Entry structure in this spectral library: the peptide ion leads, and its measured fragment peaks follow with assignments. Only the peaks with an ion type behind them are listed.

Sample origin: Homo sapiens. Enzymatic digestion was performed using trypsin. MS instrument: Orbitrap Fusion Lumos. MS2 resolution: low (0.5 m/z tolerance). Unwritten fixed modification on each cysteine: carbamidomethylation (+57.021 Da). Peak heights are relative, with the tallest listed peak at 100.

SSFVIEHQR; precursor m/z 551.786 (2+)
682.4 (rel. 100)(y5) 175.1 (rel. 82)(y1 or b2)
120.1 (rel. 68)(F immonium) 543.8 (rel. 64)(p-NH3²⁺)
543.1 (rel. 63)(p-H2O²⁺) 534.3 (rel. 61)(b5)
569.2 (rel. 60)(y4) 304.2 (rel. 53)(b3-H2O)
157.1 (rel. 48)(b2-H2O or y1-H2O) 147.1 (rel. 48)(a2)
683.3 (rel. 42)(y5 isotope) 781.3 (rel. 42)(y6)
391.5 (rel. 40)(y6²⁺) 440.1 (rel. 39)(y3)
322.1 (rel. 34)(b3) 928.4 (rel. 31)(y7 or b8)
110.1 (rel. 30)(H immonium) 421.4 (rel. 25)(b4)
Reliability: almost certain, 99%